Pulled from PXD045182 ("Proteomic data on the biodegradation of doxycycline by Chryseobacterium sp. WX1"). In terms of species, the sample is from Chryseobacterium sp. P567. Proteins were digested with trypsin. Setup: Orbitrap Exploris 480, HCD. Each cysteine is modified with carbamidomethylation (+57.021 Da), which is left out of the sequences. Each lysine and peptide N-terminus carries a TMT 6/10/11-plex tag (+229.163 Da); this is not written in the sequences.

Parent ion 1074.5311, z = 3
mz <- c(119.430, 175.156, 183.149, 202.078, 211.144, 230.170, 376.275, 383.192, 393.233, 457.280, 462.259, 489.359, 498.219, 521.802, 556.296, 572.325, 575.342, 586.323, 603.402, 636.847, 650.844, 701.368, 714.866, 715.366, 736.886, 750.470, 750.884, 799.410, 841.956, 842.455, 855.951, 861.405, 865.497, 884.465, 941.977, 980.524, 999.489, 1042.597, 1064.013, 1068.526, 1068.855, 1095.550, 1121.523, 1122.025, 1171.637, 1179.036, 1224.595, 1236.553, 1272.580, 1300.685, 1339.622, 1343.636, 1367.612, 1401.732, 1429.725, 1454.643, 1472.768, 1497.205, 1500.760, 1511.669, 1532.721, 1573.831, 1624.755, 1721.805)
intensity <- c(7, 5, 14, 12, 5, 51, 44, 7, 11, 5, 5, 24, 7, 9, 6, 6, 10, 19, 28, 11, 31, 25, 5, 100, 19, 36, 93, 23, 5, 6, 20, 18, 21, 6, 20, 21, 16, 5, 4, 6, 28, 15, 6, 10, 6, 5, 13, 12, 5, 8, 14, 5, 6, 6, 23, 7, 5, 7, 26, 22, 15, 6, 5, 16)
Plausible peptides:
  YYKEEEEAPLGDDEDDDFNLK (confidence 0.90)
Modified residues: only the fixed ones; Chemical formula: C134[13C]12H216N27[15N]3O51; Theoretical neutral mass: 3220.5544 Da; Matched intensity: 85%; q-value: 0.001; Stretches of unproven order: none
Peak annotations:
- 376.275: y1
- 489.359: y2
- 603.402: y3
- 750.470: y4
- 865.497: y5
- 980.524: y6
- 1095.550: y7
- 1224.595: y8
- 1339.622: y9
- 1454.643: y10
- 1511.669: y11
- 1624.755: y12
- 1721.805: y13
- 861.405: y13(2+)
- 393.233: b1
- 556.296: b2
- 457.280: b3(2+)
- 1042.597: b4
- 521.802: b4(2+)
- 1171.637: b5
- 586.323: b5(2+)
- 1300.685: b6
- 650.844: b6(2+)
- 1429.725: b7
- 715.366: b7(2+)
- 1500.760: b8
- 750.884: b8(2+)
- 799.410: b9(2+)
- 855.951: b10(2+)
- 884.465: b11(2+)
- 941.977: b12(2+)
- 999.489: b13(2+)
- 1064.013: b14(2+)
- 1121.523: b15(2+)
- 1179.036: b16(2+)
- 1236.553: b17(2+)
- 1401.732: a7
- 1472.768: a8
- 1068.526: precursor-18(3+)
- 1068.855: precursor-17(3+)
- 183.149: internal-PL-28
- 211.144: internal-PL
- 383.192: internal-PLGD
- 498.219: internal-PLGDD
- 230.170: intact tag
- 1122.025: b15(2+) iso1